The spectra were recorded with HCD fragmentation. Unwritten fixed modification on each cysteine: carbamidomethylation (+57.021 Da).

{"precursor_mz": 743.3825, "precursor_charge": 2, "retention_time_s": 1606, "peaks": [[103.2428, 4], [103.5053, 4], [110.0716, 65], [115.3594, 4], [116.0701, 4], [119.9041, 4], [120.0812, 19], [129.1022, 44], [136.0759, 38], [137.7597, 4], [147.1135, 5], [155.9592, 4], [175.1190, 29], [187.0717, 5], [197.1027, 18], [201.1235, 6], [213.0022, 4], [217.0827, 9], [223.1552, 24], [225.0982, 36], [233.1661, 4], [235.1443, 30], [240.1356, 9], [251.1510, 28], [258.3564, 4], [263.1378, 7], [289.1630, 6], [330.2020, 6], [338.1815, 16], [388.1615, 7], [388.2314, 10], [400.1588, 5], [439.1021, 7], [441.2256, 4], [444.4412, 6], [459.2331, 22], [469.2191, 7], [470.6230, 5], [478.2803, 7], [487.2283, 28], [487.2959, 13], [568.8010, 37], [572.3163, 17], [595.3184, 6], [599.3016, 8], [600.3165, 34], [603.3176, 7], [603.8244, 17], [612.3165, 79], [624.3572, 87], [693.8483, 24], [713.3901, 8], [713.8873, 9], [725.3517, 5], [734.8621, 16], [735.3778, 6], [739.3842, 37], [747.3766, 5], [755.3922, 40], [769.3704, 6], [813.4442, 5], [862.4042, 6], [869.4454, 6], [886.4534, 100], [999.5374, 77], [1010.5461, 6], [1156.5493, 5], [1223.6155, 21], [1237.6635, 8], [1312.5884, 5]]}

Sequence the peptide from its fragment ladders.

The precursor ion at m/z 743.3825 carries charge 2+, so its neutral mass is 1484.750 Da.

y ions, from the C-terminus, starting at water plus a proton (19.018):
y1 175.1190: +156.1012 = R
y2 289.1630: +114.0440 = N
y3 388.2314: +99.0684 = V
y4 487.2959: +99.0645 = V
y5 624.3572: +137.0613 = H
y6 739.3842: +115.0270 = D
y7 886.4534: +147.0692 = F
y8 999.5374: +113.0840 = L/I
y10 1223.6155: +224.0781 = a gap that could be H + S
Final y -> MH+: 262.14 = a gap that could be V + Y

b ions, from the N-terminus, starting at a proton (1.007):
b2 263.1378: +262.1305 = a gap that could be V + Y
b4 487.2283: +224.0905 = a gap that could be H + S
b5 600.3165: +113.0882 = L/I
b6 747.3766: +147.0601 = F
b7 862.4042: +115.0276 = D

Combined: [gap 262.1305][gap 224.0905]LFDHVVNR. These steps give only the mass of each gap. Leu and Ile weigh the same, so both are written L.

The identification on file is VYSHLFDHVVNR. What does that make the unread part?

VY weighs 262.132, for the gap of 262.1305.
SH weighs 224.091, for the gap of 224.0905.
Total: 1484.752 Da calculated, 1484.750 Da from the precursor.

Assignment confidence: secure, 99%
Matched peaks: 886.4534 [y7] | 624.3572 [y5] | 612.3165 [y10^2] | 999.5374 [y8] | 110.0716 [imm. H] | 136.0759 [imm. Y] | 568.8010 [y9^2] | 739.3842 [y6] | 225.0982 [internal SH] | 600.3165 [b5] | 235.1443 [a2] | 175.1190 [y1] | 487.2283 [b4] | 251.1510 [internal HL] | 223.1552 [internal HL-28] | 693.8483 [y11^2] | 459.2331 [a4] | 1223.6155 [y10] | 120.0812 [imm. F] | 197.1027 [internal SH-28] | 572.3163 [a5] | 338.1815 [internal SHL] | 734.8621 [p-17^2] | 487.2959 [y4] | 388.2314 [y3] | 599.3016 [b10^2] | 603.3176 [y10-18^2] | 388.1615 [internal YSH] | 263.1378 [b2] | 469.2191 [b4-18] | 862.4042 [b7] | 289.1630 [y2] | 747.3766 [b6] | 400.1588 [internal FDH]